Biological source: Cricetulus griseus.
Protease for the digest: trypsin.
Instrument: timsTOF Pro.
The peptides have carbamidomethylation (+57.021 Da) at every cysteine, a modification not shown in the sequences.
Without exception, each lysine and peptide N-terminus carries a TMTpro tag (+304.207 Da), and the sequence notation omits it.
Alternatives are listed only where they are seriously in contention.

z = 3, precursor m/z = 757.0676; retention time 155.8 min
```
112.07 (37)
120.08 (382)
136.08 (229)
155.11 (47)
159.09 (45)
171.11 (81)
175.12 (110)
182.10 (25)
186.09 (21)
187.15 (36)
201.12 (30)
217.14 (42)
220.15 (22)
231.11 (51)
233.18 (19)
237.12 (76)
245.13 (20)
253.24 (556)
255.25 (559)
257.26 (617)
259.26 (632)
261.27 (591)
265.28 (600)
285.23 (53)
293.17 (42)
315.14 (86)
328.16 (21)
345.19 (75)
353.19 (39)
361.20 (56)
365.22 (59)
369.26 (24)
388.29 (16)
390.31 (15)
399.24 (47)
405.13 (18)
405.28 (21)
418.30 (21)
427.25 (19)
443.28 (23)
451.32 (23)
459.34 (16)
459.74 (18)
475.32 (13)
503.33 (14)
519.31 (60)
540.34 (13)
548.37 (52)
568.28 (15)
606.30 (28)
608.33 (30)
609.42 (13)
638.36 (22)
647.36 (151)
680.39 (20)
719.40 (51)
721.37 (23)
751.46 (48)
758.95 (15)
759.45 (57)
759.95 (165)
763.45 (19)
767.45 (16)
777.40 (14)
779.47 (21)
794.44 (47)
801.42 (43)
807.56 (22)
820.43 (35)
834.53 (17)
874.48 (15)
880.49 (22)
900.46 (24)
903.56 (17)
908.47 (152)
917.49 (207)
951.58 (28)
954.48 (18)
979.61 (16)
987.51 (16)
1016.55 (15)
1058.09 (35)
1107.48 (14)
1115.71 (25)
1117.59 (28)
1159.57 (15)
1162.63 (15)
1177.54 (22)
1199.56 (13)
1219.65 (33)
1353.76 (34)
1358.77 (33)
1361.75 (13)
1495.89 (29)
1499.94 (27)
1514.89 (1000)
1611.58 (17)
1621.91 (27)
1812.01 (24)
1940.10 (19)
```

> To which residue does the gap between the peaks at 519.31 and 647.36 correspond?
The residue matching the gap of 128.05 is glutamine (Q), residue mass 128.06.

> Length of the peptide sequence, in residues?
The peptide has 17 residues.

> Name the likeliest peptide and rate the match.
VDQFNPFTVPTISAICR
Confidence in the match: 99%

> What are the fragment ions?
imm(F) at 120.08, y1 at 175.12, b2 at 519.31, y5 at 606.30, b3 at 647.36, y6 at 719.40, b4-NH3 at 777.40, b4 at 794.44, y7 at 820.43, a5 at 880.49, y8-NH3 at 900.46, b5 at 908.47, y8 at 917.49, b6-H2O at 987.51, y9 at 1016.55, y10 at 1117.59

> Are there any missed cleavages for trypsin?
Missed sites: 0.

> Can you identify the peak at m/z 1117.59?
At m/z 1117.59: y10, corresponding to the last 10 residues (TVPTISAICR), charge 1+.

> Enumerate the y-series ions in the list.
y1, y5, y6, y7, y8, y9 and y10.

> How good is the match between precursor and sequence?
Computed m/z 757.0705, giving -3.9 ppm error.